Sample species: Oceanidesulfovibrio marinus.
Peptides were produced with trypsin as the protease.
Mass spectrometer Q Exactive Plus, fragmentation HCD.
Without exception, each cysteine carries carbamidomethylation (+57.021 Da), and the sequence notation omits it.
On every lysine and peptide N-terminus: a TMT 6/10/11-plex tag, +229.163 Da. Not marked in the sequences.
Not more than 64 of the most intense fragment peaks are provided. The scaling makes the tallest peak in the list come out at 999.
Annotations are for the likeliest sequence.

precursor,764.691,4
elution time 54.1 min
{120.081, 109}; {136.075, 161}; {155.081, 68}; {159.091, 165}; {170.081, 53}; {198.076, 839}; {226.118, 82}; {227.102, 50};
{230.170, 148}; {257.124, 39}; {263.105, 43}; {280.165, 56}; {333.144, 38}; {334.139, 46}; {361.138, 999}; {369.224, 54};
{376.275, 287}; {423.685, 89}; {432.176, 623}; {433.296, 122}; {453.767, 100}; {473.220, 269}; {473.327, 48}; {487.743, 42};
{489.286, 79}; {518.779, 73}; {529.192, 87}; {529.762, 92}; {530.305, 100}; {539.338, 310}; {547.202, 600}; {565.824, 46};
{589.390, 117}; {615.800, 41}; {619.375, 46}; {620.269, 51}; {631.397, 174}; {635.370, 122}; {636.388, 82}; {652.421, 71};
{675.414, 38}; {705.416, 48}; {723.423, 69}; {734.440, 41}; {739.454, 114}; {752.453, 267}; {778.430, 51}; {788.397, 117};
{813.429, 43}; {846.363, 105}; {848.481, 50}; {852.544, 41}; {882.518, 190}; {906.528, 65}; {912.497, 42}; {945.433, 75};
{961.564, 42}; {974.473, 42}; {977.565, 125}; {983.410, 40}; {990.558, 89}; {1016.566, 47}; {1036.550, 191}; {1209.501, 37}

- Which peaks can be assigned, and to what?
  376.275 (y1), 539.338 (y2), 652.421 (y3), 739.454 (y4), 852.544 (y5), 882.518 (y11^2+), 990.558 (y13^2+), 589.390 (b3), 752.453 (b4), 906.528 (b6), 977.565 (b7), 734.440 (b4-H2O), 226.118 (internal-PGA), 813.429 (internal-PNKED), 912.497 (internal-PNKEDV), 120.081 (immonium F), 136.075 (immonium Y), 230.170 (intact tag)

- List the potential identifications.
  {"VIFYPGAVSEPNKEDVLSLYK": "near certain"}